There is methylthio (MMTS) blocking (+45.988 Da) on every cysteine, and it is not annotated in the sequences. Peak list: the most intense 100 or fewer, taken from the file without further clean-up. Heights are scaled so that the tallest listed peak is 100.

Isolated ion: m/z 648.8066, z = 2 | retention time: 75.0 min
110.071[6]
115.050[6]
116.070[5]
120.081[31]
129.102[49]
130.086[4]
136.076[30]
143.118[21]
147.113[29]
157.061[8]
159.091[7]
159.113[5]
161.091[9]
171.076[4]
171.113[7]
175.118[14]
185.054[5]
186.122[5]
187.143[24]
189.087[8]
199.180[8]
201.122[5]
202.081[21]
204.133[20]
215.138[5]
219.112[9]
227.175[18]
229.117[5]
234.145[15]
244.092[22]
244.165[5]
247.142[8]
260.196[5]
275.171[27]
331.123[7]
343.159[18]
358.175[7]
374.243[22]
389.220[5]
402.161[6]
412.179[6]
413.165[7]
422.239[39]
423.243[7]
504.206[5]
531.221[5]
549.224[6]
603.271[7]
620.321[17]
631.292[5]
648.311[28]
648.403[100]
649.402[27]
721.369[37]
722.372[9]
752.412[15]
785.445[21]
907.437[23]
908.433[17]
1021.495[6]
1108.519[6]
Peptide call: TSSNWTSDLASK
Est. probability: 99%
PTMs: none
Chemical formula: C54H85N15O22
Share of listed intensity explained: 27%
Annotation: y1-H2O = 129.102 | y1-NH3 = 130.086 | y1 = 147.113 | imm(W) = 159.091 | a2 = 161.091 | b2-H2O = 171.076 | b2 = 189.087 | y2 = 234.145 | y6 = 620.321 | y7 = 721.369 | y7 M+1 = 722.372 | y8 = 907.437 | y8 M+1 = 908.433 | y9 = 1021.495 | y10 = 1108.519

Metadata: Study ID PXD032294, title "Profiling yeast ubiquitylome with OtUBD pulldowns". The sample material stems from Saccharomyces cerevisiae. Recorded for this sample: material: whole cell lysate, affinity pulldown eluate; medium: YPD; time: mid-exponential phase. The proteins had been digested by trypsin. For these measurements the instrument was Q Exactive.